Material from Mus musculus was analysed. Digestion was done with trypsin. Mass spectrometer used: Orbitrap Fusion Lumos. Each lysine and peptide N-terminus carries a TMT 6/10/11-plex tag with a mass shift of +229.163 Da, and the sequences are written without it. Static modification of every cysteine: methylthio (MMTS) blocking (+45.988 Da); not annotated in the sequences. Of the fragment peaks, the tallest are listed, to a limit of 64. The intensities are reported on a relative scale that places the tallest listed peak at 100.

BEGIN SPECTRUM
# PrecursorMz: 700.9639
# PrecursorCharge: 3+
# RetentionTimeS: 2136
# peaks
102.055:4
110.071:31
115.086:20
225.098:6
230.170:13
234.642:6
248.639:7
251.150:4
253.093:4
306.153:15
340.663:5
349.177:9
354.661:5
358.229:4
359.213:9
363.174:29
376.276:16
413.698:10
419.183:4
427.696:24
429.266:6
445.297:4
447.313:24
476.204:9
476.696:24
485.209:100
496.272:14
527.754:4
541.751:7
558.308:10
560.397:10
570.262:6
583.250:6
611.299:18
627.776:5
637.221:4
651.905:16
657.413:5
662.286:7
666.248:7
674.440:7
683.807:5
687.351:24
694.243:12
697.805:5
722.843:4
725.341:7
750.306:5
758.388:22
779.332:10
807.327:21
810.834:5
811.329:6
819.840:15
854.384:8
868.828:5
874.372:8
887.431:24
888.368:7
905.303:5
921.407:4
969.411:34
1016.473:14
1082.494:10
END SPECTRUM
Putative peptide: EHDNEDLGDS[Phospho]AENHLP 99%
Modified residues: phosphorylation on S10
Elemental formula: C80[13C]4H127N23[15N]O37P
Calculated monoisotopic mass: 2099.8636 Da
Precursor error: +3.0 ppm
Backbone bonds with an ion: 9 of 15
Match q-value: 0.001
From protein: Histidine-rich calcium-binding protein (Hrc, Q9WVE4)
Measured neutral mass: 2099.870 Da
Specificity: one end was not made by the enzyme
Peaks accounted for: b1+ 359.21, b2+ 496.27, b2++ 248.64, b3+ 611.30, b3++ 306.15, b4+ 725.34, b4++ 363.17, b5+ 854.38, b5++ 427.70, b6+ 969.41, b6++ 485.21, b7+ 1082.49, b7++ 541.75, b8++ 570.26, b9++ 627.78, y9-H3PO4+ 921.41, b4-NH3++ 354.66, b5-NH3++ 419.18, b6-H2O++ 476.20, b6-NH3++ 476.70, b10-H3PO4++ 662.29, b11-H3PO4++ 697.81, int HD-CO 225.10, int HL 251.15, int HD 253.09, imm E 102.06, imm H 110.07, intact tag 230.17